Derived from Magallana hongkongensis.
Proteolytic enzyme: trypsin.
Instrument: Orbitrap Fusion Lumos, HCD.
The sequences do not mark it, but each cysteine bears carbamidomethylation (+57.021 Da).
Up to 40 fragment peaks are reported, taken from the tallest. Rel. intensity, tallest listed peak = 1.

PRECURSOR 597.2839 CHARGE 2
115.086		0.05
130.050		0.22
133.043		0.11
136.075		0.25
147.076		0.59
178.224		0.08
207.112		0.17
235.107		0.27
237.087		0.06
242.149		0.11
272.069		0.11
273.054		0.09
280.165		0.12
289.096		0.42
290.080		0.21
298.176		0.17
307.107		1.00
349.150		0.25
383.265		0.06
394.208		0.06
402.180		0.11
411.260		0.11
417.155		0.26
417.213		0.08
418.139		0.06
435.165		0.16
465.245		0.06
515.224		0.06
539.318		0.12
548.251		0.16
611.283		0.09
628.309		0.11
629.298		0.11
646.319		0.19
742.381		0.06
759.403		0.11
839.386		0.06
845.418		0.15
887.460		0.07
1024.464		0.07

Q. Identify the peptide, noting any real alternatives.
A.
1) YANPSLLQCQ (confidence 99%)

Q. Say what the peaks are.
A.
147.076	y1
307.107	y2
435.165	y3
548.251	y4
845.418	y7
235.107	b2
349.150	b3
646.319	b6
759.403	b7
887.460	b8
130.050	y1-NH3
289.096	y2-H2O
290.080	y2-NH3
417.155	y3-H2O
418.139	y3-NH3
515.224	b5-H2O
628.309	b6-H2O
629.298	b6-NH3
742.381	b7-NH3
207.112	a2
242.149	internal-LQ
280.165	internal-PSL-H2O
298.176	internal-PSL
402.180	internal-LQC
411.260	internal-PSLL
539.318	internal-PSLLQ
133.043	immonium C(cam)
136.075	immonium Y